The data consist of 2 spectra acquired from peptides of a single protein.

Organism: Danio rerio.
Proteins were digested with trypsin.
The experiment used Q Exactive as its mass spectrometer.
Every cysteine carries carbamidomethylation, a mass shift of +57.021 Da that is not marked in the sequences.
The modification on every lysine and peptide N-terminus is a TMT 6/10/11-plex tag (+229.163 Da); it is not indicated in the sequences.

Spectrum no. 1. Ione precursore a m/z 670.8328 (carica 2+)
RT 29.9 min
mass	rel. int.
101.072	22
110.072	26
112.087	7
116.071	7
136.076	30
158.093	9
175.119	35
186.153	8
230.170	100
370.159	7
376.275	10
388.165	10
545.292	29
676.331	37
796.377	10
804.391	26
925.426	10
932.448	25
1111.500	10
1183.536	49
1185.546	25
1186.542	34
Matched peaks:
- 175.12: y(1)
- 796.38: y(6)
- 925.43: y(7)
- 545.29: b(2)
- 676.33: b(3)
- 804.39: b(4)
- 932.45: b(5)
- 158.09: y(1)-NH3
- 388.17: internal-MQQ
- 101.07: immonium Q
- 112.09: immonium R-NH3
- 136.08: immonium Y
- 230.17: intact tag
Candidates:
1. WEMQQYAR (99%)

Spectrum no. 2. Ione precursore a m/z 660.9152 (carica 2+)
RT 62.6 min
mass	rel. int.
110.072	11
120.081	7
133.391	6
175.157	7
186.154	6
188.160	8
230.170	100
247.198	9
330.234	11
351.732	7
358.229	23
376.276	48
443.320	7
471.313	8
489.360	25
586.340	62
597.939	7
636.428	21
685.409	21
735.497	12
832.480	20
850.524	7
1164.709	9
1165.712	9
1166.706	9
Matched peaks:
- 376.28: y(1)
- 489.36: y(2)
- 636.43: y(3)
- 735.50: y(4)
- 850.52: y(5)
- 358.23: b(1)
- 471.31: b(2)
- 586.34: b(3)
- 685.41: b(4)
- 832.48: b(5)
- 330.23: a(1)
- 443.32: a(2)
- 120.08: immonium F
- 230.17: intact tag
Candidates:
1. QLDVFIK (99%)

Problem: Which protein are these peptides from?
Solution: Betaine--homocysteine S-methyltransferase 1 (bhmt, Q32LQ4).

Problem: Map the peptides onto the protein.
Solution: QLDVFIK (139-145), WEMQQYAR (274-281).

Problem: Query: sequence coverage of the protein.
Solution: Coverage 4% (15/400 residues).